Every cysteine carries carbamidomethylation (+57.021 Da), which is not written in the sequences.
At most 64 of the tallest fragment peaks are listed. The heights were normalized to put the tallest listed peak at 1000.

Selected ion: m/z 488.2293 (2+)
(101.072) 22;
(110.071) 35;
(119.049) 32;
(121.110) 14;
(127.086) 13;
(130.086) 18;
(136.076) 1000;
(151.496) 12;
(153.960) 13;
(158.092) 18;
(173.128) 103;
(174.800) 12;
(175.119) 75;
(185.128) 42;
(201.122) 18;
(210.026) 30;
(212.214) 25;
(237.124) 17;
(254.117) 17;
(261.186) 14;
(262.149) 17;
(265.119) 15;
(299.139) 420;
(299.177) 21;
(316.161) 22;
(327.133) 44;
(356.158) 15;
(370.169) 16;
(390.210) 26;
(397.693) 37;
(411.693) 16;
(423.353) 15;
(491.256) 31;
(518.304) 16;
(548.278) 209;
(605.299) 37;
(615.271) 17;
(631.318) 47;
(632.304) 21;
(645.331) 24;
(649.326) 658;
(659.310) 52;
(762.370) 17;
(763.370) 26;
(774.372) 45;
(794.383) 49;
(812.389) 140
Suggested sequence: YYTGTQSR
Certainty: confident
Next best: nothing close
Modifications: none | Precursor mass error: -1.8 ppm | Cleavages seen: 7 of 7 | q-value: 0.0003 | Precursor neutral mass: 974.444 Da | Residues the ladder does not order: none
Labelled peaks: [(101.072, "immonium Q"), (136.076, "immonium Y"), (158.092, "y(1)-NH3"), (175.119, "y(1)"), (237.124, "y(4)-H2O 2+"), (262.149, "y(2)"), (265.119, "int. YT"), (299.139, "a(2)"), (316.161, "y(6)-H2O 2+"), (327.133, "b(2)"), (390.210, "y(3)"), (397.693, "y(7)-H2O 2+"), (491.256, "y(4)"), (548.278, "y(5)"), (631.318, "y(6)-H2O"), (632.304, "y(6)-NH3"), (649.326, "y(6)"), (794.383, "y(7)-H2O"), (812.389, "y(7)")]

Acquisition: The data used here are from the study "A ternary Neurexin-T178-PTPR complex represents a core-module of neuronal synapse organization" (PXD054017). Species listed for the study: Mus musculus and Rattus norvegicus. The proteins were cleaved with trypsin.